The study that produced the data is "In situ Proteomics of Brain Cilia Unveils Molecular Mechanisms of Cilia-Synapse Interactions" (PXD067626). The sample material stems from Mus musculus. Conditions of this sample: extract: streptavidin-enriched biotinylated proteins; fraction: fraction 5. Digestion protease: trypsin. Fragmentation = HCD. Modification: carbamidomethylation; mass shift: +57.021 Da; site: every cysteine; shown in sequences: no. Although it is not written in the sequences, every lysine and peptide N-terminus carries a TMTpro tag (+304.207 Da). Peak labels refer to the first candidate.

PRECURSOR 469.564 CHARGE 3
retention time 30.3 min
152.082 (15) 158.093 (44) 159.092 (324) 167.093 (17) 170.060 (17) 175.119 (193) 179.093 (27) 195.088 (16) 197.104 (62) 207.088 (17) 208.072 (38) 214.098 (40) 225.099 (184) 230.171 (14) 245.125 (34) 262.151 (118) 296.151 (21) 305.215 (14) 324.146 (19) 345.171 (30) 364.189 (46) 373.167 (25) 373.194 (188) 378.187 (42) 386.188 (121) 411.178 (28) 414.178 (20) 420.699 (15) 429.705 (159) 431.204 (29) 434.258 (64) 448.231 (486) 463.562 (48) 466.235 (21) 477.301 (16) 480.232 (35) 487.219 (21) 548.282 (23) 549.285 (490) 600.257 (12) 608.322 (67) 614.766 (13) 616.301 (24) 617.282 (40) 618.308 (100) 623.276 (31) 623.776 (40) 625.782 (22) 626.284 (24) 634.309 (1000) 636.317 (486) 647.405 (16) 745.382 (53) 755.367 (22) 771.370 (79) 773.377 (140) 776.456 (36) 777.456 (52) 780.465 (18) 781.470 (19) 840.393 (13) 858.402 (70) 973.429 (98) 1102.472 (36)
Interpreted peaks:
m/z 175.12: y(1) +R
m/z 262.15: y(2) +S
m/z 448.23: y(3) +W
m/z 634.31: y(4) +W
m/z 771.37: y(5) +H
m/z 386.19: y(5)++
m/z 858.40: y(6) +S
m/z 429.71: y(6)++
m/z 973.43: y(7) +D
m/z 487.22: y(7)++
m/z 434.26: b(1) +E
m/z 549.29: b(2) +D
m/z 636.32: b(3) +S
m/z 773.38: b(4) +H
m/z 480.23: b(5)++ +W
m/z 158.09: y(1)-NH3
m/z 245.13: y(2)-NH3
m/z 431.20: y(3)-NH3
m/z 616.30: y(4)-H2O
m/z 617.28: y(4)-NH3
m/z 840.39: y(6)-H2O
m/z 420.70: y(6)-H2O++
m/z 618.31: b(3)-H2O
m/z 755.37: b(4)-H2O
m/z 378.19: b(4)-H2O++
m/z 608.32: a(3)
m/z 745.38: a(4)
m/z 463.56: prec-H2O+++
m/z 197.10: int. SH-CO
m/z 207.09: int. SH-H2O
m/z 225.10: int. SH
m/z 296.15: int. HW-CO
m/z 324.15: int. HW
m/z 345.17: int. WW-CO
m/z 373.17: int. WW
m/z 411.18: int. SHW
m/z 159.09: immonium W
m/z 305.22: cleaved tag
Likeliest peptide: EDSHWWSR
P(correct): 0.99
Alternative assignments: nothing close
PTMs: only the fixed ones; Molecular formula: C57[13C]7H88N16[15N]2O18; Calculated monoisotopic mass: 1405.6700 Da; Explained intensity: 85%; Bond coverage: 7 of 7; Taxon: Mus musculus; Precursor neutral mass: 1405.670 Da; Order taken from the database: none